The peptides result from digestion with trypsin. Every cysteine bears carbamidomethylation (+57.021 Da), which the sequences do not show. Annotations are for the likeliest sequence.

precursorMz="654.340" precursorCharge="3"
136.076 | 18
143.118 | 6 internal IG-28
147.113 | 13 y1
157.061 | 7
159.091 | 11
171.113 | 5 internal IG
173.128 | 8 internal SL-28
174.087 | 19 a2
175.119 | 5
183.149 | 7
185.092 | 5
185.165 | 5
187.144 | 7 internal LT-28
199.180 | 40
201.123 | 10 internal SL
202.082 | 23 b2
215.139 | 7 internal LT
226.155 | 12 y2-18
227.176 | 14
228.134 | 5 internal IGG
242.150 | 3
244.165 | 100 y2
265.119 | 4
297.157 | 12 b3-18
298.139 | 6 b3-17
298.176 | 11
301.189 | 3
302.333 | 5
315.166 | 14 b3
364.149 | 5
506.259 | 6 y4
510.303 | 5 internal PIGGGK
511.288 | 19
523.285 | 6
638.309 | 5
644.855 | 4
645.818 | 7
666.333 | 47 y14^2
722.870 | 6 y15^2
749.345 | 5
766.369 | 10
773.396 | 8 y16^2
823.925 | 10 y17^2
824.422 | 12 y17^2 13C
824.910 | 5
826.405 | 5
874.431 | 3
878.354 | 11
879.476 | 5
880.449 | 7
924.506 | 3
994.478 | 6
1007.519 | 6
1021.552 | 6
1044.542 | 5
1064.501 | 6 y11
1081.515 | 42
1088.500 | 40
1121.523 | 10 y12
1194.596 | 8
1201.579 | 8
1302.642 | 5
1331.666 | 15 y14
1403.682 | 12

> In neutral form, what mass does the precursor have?
It is 1959.998 Da, since (m/z − 1.00728) × 3 gives that value.

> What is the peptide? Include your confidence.
- NSLTTLPIGGGKGGSDFDPK (confidence 99%)

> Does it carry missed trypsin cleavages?
Number missed: 1, directly after K12.

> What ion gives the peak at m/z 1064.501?
m/z 1064.501: y11, the last 11 residues (GGKGGSDFDPK), charge 1+.

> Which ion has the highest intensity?
The ion y2 accounts for m/z 244.165: the last 2 residues (PK), charge 1+.